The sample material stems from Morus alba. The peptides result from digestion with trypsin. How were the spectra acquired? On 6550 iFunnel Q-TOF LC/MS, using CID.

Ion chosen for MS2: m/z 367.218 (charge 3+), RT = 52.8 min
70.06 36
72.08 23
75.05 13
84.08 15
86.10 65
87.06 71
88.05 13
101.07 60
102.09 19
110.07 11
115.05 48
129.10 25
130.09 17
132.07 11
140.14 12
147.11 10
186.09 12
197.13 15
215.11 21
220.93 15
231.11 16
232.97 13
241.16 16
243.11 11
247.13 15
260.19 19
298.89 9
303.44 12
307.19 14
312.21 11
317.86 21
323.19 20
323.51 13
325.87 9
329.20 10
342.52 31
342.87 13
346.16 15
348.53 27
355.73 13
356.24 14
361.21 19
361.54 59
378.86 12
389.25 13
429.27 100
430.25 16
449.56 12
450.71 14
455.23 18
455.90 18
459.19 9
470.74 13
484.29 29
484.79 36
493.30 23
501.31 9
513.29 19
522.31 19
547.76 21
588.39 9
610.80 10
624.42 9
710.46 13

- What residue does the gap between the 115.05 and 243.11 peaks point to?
  The gap amounts to 128.06; the matching residue is glutamine (Q) at residue mass 128.06.

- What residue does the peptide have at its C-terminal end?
  K, lysine.

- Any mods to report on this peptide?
  No, there is none to report.

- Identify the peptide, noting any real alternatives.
  - GGQFSLHILK: 0.90

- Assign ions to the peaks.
  84.08 immonium K-17, 86.10 immonium L/I, 87.06 a2, 101.07 immonium Q, 110.07 immonium H, 115.05 b2, 129.10 y1-18, 130.09 y1-17, 147.11 y1, 186.09 int(GQ), 215.11 a3, 243.11 b3, 312.21 y5^2+, 329.20 y8^3+, 355.73 y6^2+, 361.21 precursor-18^3+, 361.54 precursor-17^3+, 429.27 y7^2+, 459.19 b5-18, 484.29 y8-18^2+, 484.79 y8-17^2+, 493.30 y8^2+, 513.29 y9-17^2+, 710.46 y6